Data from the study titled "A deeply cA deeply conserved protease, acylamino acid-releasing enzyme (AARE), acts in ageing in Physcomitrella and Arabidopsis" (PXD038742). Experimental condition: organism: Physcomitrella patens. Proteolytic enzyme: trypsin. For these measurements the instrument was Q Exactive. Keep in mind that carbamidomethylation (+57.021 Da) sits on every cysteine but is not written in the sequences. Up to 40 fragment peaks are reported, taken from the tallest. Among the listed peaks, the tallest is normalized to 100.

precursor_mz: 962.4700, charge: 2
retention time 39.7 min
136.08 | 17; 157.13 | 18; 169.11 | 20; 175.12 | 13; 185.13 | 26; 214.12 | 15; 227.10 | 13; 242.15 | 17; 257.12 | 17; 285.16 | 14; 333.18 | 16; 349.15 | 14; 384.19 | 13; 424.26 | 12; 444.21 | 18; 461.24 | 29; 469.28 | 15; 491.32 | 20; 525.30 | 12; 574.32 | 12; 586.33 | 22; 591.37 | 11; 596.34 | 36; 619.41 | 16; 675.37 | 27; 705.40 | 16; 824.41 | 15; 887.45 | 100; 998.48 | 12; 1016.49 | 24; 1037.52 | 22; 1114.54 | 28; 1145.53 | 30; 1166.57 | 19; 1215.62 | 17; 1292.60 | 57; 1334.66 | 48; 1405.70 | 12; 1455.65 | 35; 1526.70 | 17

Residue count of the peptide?
17 residues in total.

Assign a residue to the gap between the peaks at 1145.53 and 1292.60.
A difference of 147.07 is observed; it matches phenylalanine (F), residue mass 147.07.

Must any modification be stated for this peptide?
Modifications to report: none.

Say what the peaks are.
333.18 is y3, 461.24 is y4, 574.32 is y5, 675.37 is y6, 887.45 is y8, 1016.49 is y9, 1145.53 is y10, 1292.60 is y11, 1455.65 is y12, 1526.70 is y13, 185.13 is b2, 469.28 is b5, 444.21 is y4-NH3, 998.48 is y9-H2O, 157.13 is a2, 214.12 is int. VN, 227.10 is int. EP, 285.16 is int. VNA, 349.15 is int. NAY, 136.08 is Imm-Y

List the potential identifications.
ALVNAYFEEPDTIQGEK [0.99]
Apparently also in the isolation window: IQEDEEPIPVKEAAPAEGGVDSSFAGLK, 3+, precursor 961.81. Ions: 242.15 is b2, 824.41 is y8, 1037.52 is y11, 1166.57 is y12, 1334.66 is y14, 1405.70 is y15